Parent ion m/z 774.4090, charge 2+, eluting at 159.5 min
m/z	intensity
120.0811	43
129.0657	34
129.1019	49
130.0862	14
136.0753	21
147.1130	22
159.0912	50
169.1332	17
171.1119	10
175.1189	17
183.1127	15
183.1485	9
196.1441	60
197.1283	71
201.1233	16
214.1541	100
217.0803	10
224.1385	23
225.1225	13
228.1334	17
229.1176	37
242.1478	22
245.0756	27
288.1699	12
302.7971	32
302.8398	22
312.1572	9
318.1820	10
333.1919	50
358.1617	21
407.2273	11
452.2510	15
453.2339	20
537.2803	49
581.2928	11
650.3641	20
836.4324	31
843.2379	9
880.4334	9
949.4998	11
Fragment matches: [(214.1541, "a_2"), (159.0912, "immonium W"), (333.1919, "y_2"), (129.1019, "y_1-H2O"), (537.2803, "y_4"), (120.0811, "immonium F"), (229.1176, "int(LD)"), (836.4324, "y_7"), (245.0756, "int(DE)"), (224.1385, "b_2-H2O"), (147.1130, "y_1"), (242.1478, "b_2"), (358.1617, "int(LDE)"), (453.2339, "b_4-NH3"), (650.3641, "y_5"), (201.1233, "int(LD-CO)"), (452.2510, "b_4-H2O"), (130.0862, "y_1-NH3"), (225.1225, "b_2-NH3"), (949.4998, "y_8"), (581.2928, "b_5-H2O"), (171.1119, "int(IG)"), (217.0803, "int(DE-CO)"), (318.1820, "int(IGF)"), (880.4334, "b_8-H2O")]
Proposed peptide: QILDEIGEIGFWK, confident
Modified residues: none
Mass error: +0.2 ppm
Matched intensity: 66%
Cleavages seen: 7 of 12
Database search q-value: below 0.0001
From protein: Molybdopterin molybdenumtransferase (moeA, B4ESX7)
Stretches of unproven order: Q1-I2, L3-E5, G7-E8, G10-F11

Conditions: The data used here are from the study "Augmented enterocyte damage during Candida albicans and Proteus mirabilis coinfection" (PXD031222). Species in the dataset: Candida albicans and Proteus mirabilis HI4320. The sample was digested using trypsin. MS instrument: Q Exactive HF.